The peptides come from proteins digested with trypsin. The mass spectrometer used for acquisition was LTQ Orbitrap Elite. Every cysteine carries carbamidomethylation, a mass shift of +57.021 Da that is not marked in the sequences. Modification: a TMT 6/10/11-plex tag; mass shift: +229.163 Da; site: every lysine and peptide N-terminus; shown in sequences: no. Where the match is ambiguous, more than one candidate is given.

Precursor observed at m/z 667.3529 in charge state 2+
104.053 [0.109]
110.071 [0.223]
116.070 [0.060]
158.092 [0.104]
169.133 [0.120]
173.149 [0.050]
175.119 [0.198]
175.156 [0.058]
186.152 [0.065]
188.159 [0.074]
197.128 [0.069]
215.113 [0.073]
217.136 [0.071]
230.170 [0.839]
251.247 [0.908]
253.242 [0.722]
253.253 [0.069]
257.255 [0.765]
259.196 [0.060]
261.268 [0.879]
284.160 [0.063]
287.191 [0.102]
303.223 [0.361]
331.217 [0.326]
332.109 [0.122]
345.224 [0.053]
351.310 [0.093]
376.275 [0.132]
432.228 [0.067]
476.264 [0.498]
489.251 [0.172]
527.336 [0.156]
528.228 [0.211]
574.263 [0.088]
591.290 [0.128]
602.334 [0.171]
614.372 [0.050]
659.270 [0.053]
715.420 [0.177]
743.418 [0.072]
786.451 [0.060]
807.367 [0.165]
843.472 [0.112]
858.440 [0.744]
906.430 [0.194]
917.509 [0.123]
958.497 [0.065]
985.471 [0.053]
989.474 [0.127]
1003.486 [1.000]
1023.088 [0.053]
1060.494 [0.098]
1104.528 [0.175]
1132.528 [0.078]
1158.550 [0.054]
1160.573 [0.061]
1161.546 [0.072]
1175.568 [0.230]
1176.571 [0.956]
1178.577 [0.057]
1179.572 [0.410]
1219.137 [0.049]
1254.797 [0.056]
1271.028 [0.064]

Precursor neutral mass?
It is 1332.691 Da, since (m/z − 1.00728) × 2 gives that value.

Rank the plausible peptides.
TPVSEDMLGR [99%]

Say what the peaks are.
1003.486 (y9); 230.170 (intact tag); 858.440 (b6); 476.264 (y4); 303.223 (a1); 331.217 (b1); 528.228 (internal PVSED); 175.119 (y1); 906.430 (y8); 715.420 (a5); 807.367 (y7); 527.336 (b3); 591.290 (y5); 989.474 (b7); 332.109 (internal SED); 104.053 (imm(M)); 158.092 (y1-NH3); 574.263 (y5-NH3); 215.113 (y2-NH3); 743.418 (b5); 284.160 (internal PVS); 345.224 (y3); 985.471 (y9-H2O); 659.270 (internal PVSEDM); 614.372 (b4)

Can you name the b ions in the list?
b1, b3, b4, b5, b6 and b7.

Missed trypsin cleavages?
Missed sites: 0.

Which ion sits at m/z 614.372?
At m/z 614.372: b4, corresponding to the first 4 residues (TPVS), charge 1+.